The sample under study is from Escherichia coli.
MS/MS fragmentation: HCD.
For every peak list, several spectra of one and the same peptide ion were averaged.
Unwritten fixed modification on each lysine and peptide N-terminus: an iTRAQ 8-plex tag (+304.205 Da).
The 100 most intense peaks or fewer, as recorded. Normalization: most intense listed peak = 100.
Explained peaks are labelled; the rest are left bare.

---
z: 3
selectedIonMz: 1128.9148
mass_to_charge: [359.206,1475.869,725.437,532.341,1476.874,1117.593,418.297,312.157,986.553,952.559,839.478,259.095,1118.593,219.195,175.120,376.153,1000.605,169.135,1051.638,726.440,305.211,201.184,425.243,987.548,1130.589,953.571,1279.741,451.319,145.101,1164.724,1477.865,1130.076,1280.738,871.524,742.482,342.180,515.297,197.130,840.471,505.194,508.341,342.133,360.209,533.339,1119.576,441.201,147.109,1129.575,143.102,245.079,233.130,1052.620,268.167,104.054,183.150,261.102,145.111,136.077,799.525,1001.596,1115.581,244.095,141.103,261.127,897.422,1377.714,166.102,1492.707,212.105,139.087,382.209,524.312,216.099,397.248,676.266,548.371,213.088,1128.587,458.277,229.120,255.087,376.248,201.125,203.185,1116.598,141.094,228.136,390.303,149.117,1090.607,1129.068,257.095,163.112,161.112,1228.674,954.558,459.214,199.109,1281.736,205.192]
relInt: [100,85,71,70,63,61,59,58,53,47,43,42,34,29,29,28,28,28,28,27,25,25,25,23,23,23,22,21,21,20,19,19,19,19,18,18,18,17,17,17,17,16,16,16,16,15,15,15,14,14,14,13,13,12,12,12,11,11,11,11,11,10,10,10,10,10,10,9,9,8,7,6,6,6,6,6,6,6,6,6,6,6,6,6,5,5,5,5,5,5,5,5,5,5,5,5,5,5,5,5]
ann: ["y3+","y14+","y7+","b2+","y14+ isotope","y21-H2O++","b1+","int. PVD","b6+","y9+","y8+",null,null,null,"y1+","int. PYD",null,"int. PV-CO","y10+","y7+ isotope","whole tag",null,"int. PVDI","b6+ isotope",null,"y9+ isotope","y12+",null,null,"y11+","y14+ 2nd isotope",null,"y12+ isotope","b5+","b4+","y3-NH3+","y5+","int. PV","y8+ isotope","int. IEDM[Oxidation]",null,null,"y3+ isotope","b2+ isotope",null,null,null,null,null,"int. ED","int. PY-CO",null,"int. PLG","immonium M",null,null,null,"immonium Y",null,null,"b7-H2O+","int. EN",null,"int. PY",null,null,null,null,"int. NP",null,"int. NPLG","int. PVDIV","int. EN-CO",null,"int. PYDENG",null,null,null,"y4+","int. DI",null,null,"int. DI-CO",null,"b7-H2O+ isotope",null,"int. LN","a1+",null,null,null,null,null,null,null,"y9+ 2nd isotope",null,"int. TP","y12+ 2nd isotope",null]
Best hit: INPIEDM[Oxidation]PYDENGTPVDIVLNPLGVPSR
Confidence: fairly confident, 90%
Also possible: INPIEDMP[Oxidation]YDENGTPVDIVLNPLGVPSR (doubtful, 5%)
These differ only in where the modification sits.
Modifications: oxidation on M7; Elemental formula: C142[13C]7H238N37[15N]O49S; Intensity explained: 71%; Organism: Escherichia coli